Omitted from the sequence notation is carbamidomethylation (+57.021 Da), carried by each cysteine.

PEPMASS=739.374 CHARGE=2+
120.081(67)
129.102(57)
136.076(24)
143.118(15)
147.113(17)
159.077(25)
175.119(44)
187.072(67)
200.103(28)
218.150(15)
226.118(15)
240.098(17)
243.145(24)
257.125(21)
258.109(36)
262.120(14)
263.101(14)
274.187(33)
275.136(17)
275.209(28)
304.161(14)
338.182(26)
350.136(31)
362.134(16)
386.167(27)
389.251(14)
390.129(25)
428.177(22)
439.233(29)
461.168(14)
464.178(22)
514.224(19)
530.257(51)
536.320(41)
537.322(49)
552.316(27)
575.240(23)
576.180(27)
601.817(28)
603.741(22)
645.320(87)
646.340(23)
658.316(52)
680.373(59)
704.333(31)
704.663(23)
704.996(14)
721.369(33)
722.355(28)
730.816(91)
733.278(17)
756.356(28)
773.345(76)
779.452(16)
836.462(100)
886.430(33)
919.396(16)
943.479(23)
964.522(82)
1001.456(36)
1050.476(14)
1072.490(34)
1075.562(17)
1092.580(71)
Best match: DAAQQQGVQLTYR [firm]
Modified residues: none | Elemental formula: C62H100N20O22 | Monoisotopic mass: 1476.7321 Da | Matched intensity: 34% | Backbone bonds with an ion: 10 of 12 | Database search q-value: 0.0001 | Measured neutral mass: 1476.733 Da | Residues whose order the peaks leave open: D1-A2, G7-V8
Fragment ions:
175.119: y1
338.182: y2
439.233: y3
552.316: y4
680.373: y5
836.462: y7
964.522: y8
1092.580: y9
646.340: y11^2+
187.072: b2
258.109: b3
386.167: b4
514.224: b5
1075.562: y9-17
601.817: y10-18^2+
240.098: b3-18
159.077: a2
136.076: immonium Y

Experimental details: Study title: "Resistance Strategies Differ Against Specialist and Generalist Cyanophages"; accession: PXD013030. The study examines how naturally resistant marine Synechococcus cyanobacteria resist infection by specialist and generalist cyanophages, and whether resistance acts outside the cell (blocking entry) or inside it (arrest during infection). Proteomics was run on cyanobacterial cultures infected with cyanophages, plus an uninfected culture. Proteolytic enzyme: trypsin. For these measurements the instrument was Q Exactive and fragmentation was done by HCD.